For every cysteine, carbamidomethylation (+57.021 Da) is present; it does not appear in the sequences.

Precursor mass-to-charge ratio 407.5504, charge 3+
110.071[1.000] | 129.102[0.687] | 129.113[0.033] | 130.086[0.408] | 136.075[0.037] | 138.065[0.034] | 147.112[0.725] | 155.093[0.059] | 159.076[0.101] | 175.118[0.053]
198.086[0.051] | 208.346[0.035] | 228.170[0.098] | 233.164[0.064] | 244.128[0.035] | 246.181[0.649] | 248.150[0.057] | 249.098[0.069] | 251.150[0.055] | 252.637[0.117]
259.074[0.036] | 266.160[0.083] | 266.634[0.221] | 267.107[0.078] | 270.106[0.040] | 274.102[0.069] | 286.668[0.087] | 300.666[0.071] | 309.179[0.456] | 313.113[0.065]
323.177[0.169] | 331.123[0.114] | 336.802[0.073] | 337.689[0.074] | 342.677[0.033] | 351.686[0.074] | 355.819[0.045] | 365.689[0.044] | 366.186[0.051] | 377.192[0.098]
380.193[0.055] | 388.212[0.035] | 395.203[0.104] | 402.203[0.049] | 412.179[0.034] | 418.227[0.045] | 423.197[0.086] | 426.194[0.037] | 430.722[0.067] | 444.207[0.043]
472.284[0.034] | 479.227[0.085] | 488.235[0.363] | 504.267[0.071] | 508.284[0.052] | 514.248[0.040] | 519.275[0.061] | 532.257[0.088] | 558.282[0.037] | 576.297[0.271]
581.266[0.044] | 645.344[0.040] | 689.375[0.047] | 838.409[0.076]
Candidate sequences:
1. HKEHLGTGDVK - confident, 99%
Formula: C52H85N17O17
Cleavages seen: 9 of 10
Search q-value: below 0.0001
Measured neutral mass: 1219.629 Da
Residues the ladder does not order: H1-K2
Peak identities: 110.071 -> imm(H), 129.102 -> y_1-H2O, 130.086 -> y_1-NH3, 147.112 -> y_1, 159.076 -> internal-GT, 228.170 -> y_2-H2O, 246.181 -> y_2, 248.150 -> b_2-H2O, 249.098 -> internal-EH-H2O, 251.150 -> internal-HL, 266.160 -> b_2, 266.634 -> b_4²⁺, 267.107 -> internal-EH, 274.102 -> internal-TGD, 323.177 -> b_5²⁺, 331.123 -> internal-GTGD, 342.677 -> b_6-H2O²⁺, 351.686 -> b_6²⁺, 377.192 -> b_3-H2O, 380.193 -> internal-EHL, 395.203 -> b_3, 418.227 -> y_4, 430.722 -> b_8²⁺, 479.227 -> b_9-H2O²⁺, 488.235 -> b_9²⁺, 504.267 -> a_4, 508.284 -> internal-KEHL, 514.248 -> b_4-H2O, 519.275 -> y_5, 532.257 -> b_4, 558.282 -> y_6-H2O, 576.297 -> y_6, 645.344 -> b_5, 689.375 -> y_7

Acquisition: The enzyme used for digestion was trypsin. The mass spectrometer used was Q Exactive, with HCD as the fragmentation method.